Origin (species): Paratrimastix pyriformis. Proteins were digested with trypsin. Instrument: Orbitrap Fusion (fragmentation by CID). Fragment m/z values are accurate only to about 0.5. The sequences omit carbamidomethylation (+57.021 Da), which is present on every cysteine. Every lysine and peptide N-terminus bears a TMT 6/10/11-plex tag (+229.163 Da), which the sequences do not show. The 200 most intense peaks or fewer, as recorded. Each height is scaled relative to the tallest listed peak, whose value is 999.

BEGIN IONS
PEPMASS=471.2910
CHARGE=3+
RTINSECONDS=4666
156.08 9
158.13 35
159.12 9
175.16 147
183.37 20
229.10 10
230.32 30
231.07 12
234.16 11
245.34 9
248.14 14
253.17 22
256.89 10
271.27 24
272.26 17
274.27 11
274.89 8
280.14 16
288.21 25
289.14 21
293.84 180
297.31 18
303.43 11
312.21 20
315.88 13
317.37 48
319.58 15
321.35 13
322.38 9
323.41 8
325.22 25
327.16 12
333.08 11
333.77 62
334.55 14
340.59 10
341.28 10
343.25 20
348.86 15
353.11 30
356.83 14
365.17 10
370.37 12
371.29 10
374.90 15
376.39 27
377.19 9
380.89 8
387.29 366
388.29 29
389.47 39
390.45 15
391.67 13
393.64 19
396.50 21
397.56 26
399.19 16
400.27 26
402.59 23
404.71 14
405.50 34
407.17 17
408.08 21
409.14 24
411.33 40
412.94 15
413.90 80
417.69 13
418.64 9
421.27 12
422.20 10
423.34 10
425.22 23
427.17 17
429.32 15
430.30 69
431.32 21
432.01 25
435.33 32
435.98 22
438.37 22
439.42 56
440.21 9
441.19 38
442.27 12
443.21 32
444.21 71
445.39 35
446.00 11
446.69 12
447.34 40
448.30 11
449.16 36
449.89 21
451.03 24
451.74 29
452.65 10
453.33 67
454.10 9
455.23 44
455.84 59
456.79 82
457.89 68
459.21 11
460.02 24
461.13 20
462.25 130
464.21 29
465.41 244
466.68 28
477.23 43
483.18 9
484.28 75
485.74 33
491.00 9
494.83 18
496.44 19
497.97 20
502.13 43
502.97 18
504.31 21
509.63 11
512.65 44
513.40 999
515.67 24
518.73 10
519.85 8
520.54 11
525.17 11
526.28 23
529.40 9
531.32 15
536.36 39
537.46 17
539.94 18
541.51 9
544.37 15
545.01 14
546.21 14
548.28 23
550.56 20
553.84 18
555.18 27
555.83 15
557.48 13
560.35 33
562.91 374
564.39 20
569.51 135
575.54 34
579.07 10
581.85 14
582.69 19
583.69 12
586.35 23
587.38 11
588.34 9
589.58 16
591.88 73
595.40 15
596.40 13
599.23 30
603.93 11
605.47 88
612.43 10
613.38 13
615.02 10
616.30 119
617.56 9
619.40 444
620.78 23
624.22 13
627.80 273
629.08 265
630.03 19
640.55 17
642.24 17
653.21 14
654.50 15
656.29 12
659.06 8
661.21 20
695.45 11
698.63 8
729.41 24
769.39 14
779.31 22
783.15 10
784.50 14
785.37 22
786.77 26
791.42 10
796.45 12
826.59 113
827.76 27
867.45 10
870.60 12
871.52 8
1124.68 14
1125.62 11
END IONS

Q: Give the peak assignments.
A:
513.40	b7^2+
619.40	b9^2+
562.91	b8^2+
387.29	y3
465.41	p-H2O^3+
293.84	b3^2+
175.16	y1
569.51	b3-NH3
616.30	y5
826.59	y7
413.90	y7^2+
484.28	y4-H2O
430.30	b2
455.84	b6^2+
158.13	y1-NH3
388.29	y3 iso1
827.76	y7 iso1
288.21	y2
729.41	y6
586.35	b3
431.32	b2 iso1
587.38	b3 iso1

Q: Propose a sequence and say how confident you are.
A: SLRPLNDVIR
Est. probability: 0.99

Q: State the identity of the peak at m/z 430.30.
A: The identity of the m/z 430.30 peak is b2: the first 2 residues (SL), charge 1+.